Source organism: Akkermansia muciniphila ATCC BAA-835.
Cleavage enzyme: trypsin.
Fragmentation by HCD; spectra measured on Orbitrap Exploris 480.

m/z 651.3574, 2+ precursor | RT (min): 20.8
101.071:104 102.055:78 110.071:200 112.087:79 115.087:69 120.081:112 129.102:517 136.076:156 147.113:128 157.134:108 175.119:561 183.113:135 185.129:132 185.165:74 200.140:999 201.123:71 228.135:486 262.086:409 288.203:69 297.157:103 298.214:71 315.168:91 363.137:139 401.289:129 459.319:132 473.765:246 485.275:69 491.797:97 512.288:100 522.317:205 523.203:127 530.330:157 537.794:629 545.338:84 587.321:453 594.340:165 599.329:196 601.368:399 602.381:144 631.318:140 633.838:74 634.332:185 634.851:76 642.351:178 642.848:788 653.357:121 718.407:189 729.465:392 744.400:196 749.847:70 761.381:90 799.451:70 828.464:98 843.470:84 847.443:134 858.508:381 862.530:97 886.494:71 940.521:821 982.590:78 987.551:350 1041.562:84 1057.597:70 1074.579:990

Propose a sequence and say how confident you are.
NLSEEKAELLR
How sure: 0.99
Lower-ranked matches: n/a

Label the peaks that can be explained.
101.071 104 n/a
102.055 78 immonium E
110.071 200 n/a
112.087 79 immonium R-NH3
115.087 69 n/a
120.081 112 n/a
129.102 517 n/a
136.076 156 n/a
147.113 128 n/a
157.134 108 n/a
175.119 561 y1
183.113 135 int(LS-H2O)
185.129 132 n/a
185.165 74 n/a
200.140 999 a2
201.123 71 int(LS)
228.135 486 b2
262.086 409 n/a
288.203 69 y2
297.157 103 b3-H2O
298.214 71 n/a
315.168 91 b3
363.137 139 n/a
401.289 129 y3
459.319 132 n/a
473.765 246 n/a
485.275 69 y8-H2O++
491.797 97 n/a
512.288 100 n/a
522.317 205 n/a
523.203 127 n/a
530.330 157 y4
537.794 629 y9++
545.338 84 n/a
587.321 453 n/a
594.340 165 y10++
599.329 196 n/a
601.368 399 y5
602.381 144 n/a
631.318 140 n/a
633.838 74 n/a
634.332 185 n/a
634.851 76 n/a
642.351 178 parent-H2O++
642.848 788 parent-NH3++
653.357 121 n/a
718.407 189 n/a
729.465 392 y6
744.400 196 n/a
749.847 70 n/a
761.381 90 n/a
799.451 70 n/a
828.464 98 n/a
843.470 84 n/a
847.443 134 n/a
858.508 381 y7
862.530 97 n/a
886.494 71 n/a
940.521 821 n/a
982.590 78 n/a
987.551 350 y8
1041.562 84 n/a
1057.597 70 n/a
1074.579 990 y9

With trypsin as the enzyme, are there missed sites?
1 in total, after K6.

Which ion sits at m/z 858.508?
Ion y7 is the peak at m/z 858.508: the last 7 residues (EKAELLR), charge 1+.